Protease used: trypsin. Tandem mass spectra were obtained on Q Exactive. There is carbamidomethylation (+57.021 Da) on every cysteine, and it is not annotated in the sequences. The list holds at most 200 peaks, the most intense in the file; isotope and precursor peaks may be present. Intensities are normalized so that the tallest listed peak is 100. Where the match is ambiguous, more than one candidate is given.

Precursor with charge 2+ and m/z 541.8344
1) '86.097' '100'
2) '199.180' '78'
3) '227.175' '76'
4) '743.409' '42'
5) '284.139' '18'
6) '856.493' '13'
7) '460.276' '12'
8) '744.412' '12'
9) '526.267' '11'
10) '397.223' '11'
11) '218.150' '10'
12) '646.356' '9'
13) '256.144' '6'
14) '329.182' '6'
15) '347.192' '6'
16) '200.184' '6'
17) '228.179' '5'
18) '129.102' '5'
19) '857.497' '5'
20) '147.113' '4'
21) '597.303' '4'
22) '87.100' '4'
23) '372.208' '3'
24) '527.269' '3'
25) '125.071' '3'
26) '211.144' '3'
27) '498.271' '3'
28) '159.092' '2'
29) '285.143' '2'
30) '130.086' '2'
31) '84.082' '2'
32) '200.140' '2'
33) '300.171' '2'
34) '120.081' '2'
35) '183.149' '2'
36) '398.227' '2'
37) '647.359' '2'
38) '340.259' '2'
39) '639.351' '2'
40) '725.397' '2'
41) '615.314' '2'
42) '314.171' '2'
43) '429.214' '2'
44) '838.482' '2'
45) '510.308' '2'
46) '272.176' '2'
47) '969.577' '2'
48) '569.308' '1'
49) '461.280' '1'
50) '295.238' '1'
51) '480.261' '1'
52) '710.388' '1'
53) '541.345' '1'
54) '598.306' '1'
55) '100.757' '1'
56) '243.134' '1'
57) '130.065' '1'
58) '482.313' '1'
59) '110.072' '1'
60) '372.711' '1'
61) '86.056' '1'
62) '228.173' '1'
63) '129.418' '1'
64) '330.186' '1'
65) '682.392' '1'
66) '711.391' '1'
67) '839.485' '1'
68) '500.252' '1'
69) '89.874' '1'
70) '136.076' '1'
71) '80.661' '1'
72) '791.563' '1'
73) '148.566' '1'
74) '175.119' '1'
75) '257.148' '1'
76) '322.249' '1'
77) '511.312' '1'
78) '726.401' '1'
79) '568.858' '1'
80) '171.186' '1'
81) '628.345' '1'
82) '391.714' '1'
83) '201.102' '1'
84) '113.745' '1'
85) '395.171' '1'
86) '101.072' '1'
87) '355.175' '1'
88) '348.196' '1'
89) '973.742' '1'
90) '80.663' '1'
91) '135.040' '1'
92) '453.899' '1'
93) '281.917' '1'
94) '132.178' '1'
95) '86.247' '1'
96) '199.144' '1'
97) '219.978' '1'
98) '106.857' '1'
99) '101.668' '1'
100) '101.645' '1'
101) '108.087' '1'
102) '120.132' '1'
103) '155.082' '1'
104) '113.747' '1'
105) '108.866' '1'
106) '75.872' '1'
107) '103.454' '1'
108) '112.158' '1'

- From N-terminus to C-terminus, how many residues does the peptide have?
  9 residues long.

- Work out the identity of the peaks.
  imm K-NH3	84.082
imm L/I	86.097
imm L/I iso1	87.100
y1-H2O	129.102
y1-NH3	130.086
y1	147.113
imm W	159.092
int LP-CO	183.149
a2	199.180
y2-H2O	200.140
a2 iso1	200.184
int LP	211.144
y2	218.150
b2	227.175
b2 iso1	228.179
int LE	243.134
int PW-CO	256.144
int PW-CO iso1	257.148
int WL-CO	272.176
int PW	284.139
int PW iso1	285.143
int WL	300.171
int LEA	314.171
b3-H2O	322.249
y3-H2O	329.182
y3-H2O iso1	330.186
b3	340.259
y3	347.192
y3 iso1	348.196
y6²⁺	372.208
y6²⁺ iso1	372.711
int LPW	397.223
int LPW iso1	398.227
int WLE	429.214
y4	460.276
y4 iso1	461.280
int WLEA	500.252
int LLPW	510.308
int LLPW iso1	511.312
int PWLE	526.267
int PWLE iso1	527.269
int PWLEA	597.303
int PWLEA iso1	598.306
y5-H2O	628.345
y5	646.356
y5 iso1	647.359
y6-H2O	725.397
y6-H2O iso1	726.401
y6	743.409
y6 iso1	744.412
y7-H2O	838.482
y7-H2O iso1	839.485
y7	856.493
y7 iso1	857.497
y8	969.577

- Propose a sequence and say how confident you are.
  #1 LLLPWLEAK (prob. 0.99)

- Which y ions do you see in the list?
  y1, y2, y3, y4, y5, y6, y7 and y8.

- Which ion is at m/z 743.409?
  You are looking at y6 at m/z 743.409, which corresponds to the last 6 residues (PWLEAK), charge 1+.